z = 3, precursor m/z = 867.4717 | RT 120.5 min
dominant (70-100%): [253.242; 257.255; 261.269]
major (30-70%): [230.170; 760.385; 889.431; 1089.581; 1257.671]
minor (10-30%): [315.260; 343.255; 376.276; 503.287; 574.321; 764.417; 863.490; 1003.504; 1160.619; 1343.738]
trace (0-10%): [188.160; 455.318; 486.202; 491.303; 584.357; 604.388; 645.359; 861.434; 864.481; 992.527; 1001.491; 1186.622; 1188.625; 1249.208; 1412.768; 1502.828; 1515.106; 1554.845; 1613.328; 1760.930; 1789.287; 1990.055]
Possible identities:
1) (+229.16)-LC(+57.02)AADEPK(+229.16)PAPEVC(+57.02)IDK(+229.16) (99%)
PTMs: a TMT 6/10/11-plex tag on the N-terminus, carbamidomethylation on C2, a TMT 6/10/11-plex tag on K8, carbamidomethylation on C14 and a TMT 6/10/11-plex tag on K17 | Chemical formula: C105[13C]12H193N24[15N]3O34S2 | Precursor mass error: -1.0 ppm | Explained intensity: 57% | Backbone bonds with an ion: 15 of 16 | Taxon: Mytilus galloprovincialis | Neutral mass: 2599.393 Da
Identified fragments: 230.170 = tag ion, 315.260 = a1+, 343.255 = b1+, 376.276 = y1+, 455.318 = PK(+229.16) internal, 486.202 = PEVC(+57.02) internal, 491.303 = y2+, 503.287 = b2+, 574.321 = b3+, 584.357 = EPK(+229.16) internal, 604.388 = y3+, 645.359 = b4+, 760.385 = b5+, 764.417 = y4+, 861.434 = a6+, 863.490 = y5+, 889.431 = b6+, 992.527 = y6+, 1089.581 = y7+, 1160.619 = y8+, 1257.671 = y9+, 1343.738 = b8+

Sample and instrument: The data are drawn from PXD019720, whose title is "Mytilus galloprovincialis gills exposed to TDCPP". The sample was taken from Mytilus galloprovincialis. Sample details: run type: fraction series; material: gills; mixed conditions: control, solvent control (acetone) and TDCPP 10 µg/L at 7 and 28 days; extract: high pH reversed-phase peptide fraction; fraction: fraction 4. Digest: trypsin. Source instrument: LTQ Orbitrap Elite.